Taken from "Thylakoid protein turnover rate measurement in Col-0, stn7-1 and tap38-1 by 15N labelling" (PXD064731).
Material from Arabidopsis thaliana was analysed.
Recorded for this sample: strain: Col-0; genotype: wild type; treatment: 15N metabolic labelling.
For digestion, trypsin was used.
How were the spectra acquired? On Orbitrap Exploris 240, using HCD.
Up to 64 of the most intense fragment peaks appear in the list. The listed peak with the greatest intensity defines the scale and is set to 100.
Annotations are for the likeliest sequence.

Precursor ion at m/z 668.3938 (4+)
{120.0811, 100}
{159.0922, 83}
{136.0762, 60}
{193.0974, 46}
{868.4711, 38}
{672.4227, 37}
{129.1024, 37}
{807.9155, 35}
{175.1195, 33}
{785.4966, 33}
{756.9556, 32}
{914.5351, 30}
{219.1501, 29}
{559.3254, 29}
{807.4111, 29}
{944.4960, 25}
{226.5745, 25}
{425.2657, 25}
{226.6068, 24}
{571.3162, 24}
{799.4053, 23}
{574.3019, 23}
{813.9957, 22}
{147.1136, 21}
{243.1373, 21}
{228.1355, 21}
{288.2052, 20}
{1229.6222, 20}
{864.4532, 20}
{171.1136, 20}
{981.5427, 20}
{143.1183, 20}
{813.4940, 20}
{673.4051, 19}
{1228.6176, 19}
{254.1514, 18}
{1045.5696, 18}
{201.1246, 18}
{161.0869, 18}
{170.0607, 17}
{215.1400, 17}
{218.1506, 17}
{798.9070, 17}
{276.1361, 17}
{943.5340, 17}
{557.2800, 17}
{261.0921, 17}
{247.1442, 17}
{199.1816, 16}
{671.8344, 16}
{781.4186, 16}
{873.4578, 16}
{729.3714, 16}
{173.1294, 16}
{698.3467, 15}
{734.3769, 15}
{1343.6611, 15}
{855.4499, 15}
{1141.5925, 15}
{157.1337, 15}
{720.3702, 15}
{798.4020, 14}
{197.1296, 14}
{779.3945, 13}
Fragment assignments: 147.1136 y1 +K, 218.1506 y2 +A, 559.3254 y5 +NNI, 785.4966 y7 +LI, 914.5351 y8 +E, 1045.5696 y9 +M, 673.4051 b7, 756.9556 b17^2, 813.4940 b18^2 +I, 943.5340 b20^2 +ME, 129.1024 y1-18, 201.1246 y2-17, 571.3162 y10-17^2, 228.1355 internal AGV, 120.0811 immonium F, 813.9957 b18^2 isotope
Peptide call: GGKIGLFGGAGVGKTVLIMELINNIAK
Certainty: 0.90
Modifications: none; Molecular formula: C121H208N32O33S; Calculated monoisotopic mass: 2669.5302 Da; Intensity explained: 29%; Bond coverage: 8 of 26; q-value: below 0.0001; From protein: ATP synthase subunit beta, chloroplastic (atpB, P19366); Protein's organism: Arabidopsis thaliana; Precursor neutral mass: 2669.546 Da; Residues whose order the peaks leave open: G1-F7, G8-L17, N23-I25